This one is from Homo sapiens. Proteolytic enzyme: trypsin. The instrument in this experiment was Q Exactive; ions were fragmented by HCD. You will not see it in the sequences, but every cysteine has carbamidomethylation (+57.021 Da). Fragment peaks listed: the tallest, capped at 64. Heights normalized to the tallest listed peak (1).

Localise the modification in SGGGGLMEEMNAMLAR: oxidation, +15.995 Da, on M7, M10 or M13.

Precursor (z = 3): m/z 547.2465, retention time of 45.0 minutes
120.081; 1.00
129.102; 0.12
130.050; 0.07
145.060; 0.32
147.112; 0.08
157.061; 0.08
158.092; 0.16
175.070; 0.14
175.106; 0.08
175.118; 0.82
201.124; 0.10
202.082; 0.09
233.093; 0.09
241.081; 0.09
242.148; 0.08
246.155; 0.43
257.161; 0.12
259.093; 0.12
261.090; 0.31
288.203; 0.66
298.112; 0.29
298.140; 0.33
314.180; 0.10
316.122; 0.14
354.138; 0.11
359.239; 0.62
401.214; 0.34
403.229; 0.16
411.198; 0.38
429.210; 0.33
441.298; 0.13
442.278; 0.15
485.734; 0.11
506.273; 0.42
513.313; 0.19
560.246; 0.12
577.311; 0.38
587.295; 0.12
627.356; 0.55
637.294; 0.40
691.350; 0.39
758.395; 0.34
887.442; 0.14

Result: site M13, SGGGGLMEEMNAM[Oxidation]LAR. What is seen for y4 at 506.273, y5 at 577.311 and y6 at 691.350 fits M13 and does not fit M10. Agreement with y4 at 506.273, y5 at 577.311 and y6 at 691.350 is found for M13 but not for M7.

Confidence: 99%
Ion assignments: 175.118 y1 +R, 246.155 y2 +A, 359.239 y3 +L, 506.273 y4 +M[Oxidation], 577.311 y5 +A, 691.350 y6 +N, 145.060 b2 +SG, 202.082 b3 +G, 316.122 b5 +GG, 429.210 b6 +L, 560.246 b7 +M, 158.092 y1-17, 442.278 y4-64, 513.313 y5-64, 627.356 y6-64, 758.395 y7-64, 887.442 y8-64, 298.112 b5-18, 411.198 b6-18, 401.214 a6, 233.093 int ME-28, 241.081 int EE-18, 259.093 int EE, 261.090 int ME